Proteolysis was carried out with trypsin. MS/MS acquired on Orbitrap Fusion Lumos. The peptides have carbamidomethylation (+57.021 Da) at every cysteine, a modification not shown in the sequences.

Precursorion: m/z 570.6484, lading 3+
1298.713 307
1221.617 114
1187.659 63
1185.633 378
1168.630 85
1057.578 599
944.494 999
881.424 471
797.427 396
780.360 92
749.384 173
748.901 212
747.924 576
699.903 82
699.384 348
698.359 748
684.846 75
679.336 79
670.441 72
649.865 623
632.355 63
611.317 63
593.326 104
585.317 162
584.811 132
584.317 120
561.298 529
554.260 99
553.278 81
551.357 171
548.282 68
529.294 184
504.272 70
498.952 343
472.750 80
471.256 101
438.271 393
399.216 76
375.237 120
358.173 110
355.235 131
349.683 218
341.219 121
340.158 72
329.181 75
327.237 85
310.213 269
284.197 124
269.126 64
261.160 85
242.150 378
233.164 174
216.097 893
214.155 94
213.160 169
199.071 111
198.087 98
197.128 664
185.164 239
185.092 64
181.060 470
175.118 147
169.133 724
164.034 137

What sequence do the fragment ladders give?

The precursor has m/z 570.6484 and charge 3+, which gives a neutral mass of 1708.923 Da.

The y series goes from the C-terminus, and its starting value is water plus a proton (19.018):
y1 175.118: +156.100 = R
y3 375.237: +200.119 = a gap that fits L/I + S, or T + V (order open)
y4 504.272: +129.035 = E
y5 561.298: +57.026 = G
y6 698.359: +137.061 = H
y7 797.427: +99.068 = V
y8 944.494: +147.067 = F
y9 1057.578: +113.084 = L/I
y10 1185.633: +128.055 = Q
y11 1298.713: +113.080 = L/I
Delta mass, final y ion to intact peptide (MH+): 411.22 = a gap, left open

Putting the steps together: [gap 411.22]LQLFVHGE[gap 200.119]R. This is not a full sequence. L is written for L/I.

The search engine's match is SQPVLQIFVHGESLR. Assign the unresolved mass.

411.22: SQPV, 411.212 by calculation
200.119: SL, 200.116 by calculation
Total: 1708.926 Da calculated, 1708.923 Da from the precursor.

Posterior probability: 0.99
Peak identities: int(PV-CO) 169.133, y1 175.118, int(VL-CO) 185.164, int(PV) 197.128, b2-H2O 198.087, b2-NH3 199.071, int(VL) 213.160, int(LQ-CO) 214.155, b2 216.097, int(IF-CO) 233.164, int(LQ) 242.150, int(IF) 261.160, int(PVL) 310.213, int(VLQ) 341.219, y6²⁺ 349.683, int(LQI) 355.235, y3 375.237, y7²⁺ 399.216, int(QPVL) 438.271, y8²⁺ 472.750, y13³⁺ 498.952, y4 504.272, y9²⁺ 529.294, int(PVLQI) 551.357, y5 561.298, y10-H2O²⁺ 584.317, y10-NH3²⁺ 584.811, y10-NH3²⁺ isotope 585.317, y10²⁺ 593.326, y11²⁺ 649.865, y6 698.359, y13²⁺ 747.924, y7 797.427, y8 944.494, y9 1057.578, y10 1185.633, y11 1298.713